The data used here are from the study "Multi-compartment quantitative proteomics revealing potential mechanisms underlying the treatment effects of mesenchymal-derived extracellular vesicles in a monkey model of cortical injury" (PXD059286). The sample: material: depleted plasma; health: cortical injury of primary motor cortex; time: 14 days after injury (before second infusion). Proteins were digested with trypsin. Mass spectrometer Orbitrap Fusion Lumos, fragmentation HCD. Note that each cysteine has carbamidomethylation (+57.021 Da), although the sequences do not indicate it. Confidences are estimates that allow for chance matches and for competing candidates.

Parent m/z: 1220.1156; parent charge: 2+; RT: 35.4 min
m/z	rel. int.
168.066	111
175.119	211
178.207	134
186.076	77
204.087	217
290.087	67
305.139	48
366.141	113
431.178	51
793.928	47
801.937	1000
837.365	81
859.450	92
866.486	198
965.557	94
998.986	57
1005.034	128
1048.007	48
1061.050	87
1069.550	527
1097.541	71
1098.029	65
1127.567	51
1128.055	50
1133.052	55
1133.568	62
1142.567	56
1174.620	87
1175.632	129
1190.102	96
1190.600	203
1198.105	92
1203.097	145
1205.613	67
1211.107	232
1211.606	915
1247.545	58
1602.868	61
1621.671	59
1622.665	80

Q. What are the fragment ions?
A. {"175.119": "y1", "431.178": "b4", "801.937": "y14^2", "837.365": "b7", "859.450": "y15^2", "866.486": "y8", "965.557": "y9", "1005.034": "y17^2", "1048.007": "b18^2", "1069.550": "y18^2", "1097.541": "b19^2", "1133.052": "b20^2", "1211.107": "p-H2O^2", "1211.606": "p-NH3^2", "1247.545": "b10", "1602.868": "y14"}

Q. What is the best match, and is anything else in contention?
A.
#1 SVDEYKDCHLARVPSHTVVAR: 99%

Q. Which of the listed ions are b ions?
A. b4, b7, b10, b18, b19 and b20.